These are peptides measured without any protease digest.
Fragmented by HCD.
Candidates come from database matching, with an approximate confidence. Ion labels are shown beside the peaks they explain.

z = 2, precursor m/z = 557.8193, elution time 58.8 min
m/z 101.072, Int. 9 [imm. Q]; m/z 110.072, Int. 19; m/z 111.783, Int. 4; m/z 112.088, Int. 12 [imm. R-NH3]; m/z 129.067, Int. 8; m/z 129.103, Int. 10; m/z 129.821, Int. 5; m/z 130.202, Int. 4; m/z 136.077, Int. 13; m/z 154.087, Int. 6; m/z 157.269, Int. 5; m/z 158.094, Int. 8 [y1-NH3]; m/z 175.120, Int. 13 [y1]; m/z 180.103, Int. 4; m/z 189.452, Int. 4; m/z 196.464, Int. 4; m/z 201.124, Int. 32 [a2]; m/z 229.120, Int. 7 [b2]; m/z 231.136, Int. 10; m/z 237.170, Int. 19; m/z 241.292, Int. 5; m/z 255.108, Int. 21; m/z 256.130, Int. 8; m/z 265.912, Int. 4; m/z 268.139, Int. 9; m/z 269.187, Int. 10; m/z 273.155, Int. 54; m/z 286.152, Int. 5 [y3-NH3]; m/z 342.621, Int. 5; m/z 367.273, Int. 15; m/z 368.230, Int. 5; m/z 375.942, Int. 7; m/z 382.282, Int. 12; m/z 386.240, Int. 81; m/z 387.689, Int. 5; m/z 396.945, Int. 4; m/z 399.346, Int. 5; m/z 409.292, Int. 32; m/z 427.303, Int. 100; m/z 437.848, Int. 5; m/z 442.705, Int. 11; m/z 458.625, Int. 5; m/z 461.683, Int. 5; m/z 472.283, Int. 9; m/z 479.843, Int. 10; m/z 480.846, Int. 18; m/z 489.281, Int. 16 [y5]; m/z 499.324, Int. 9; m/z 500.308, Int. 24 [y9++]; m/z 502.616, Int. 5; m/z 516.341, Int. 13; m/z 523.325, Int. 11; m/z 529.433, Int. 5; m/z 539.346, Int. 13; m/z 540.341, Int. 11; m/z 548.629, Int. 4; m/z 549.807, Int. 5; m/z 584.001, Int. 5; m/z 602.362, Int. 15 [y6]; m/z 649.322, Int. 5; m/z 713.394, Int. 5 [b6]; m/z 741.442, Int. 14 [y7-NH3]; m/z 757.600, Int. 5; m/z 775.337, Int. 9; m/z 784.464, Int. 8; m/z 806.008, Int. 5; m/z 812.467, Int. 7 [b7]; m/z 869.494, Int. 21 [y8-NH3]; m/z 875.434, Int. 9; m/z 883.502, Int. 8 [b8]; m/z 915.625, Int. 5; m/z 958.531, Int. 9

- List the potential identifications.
  DIQRISVAGR [confident]

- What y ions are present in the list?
  y1, y5, y6 and y9.

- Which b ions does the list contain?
  b2, b6, b7 and b8.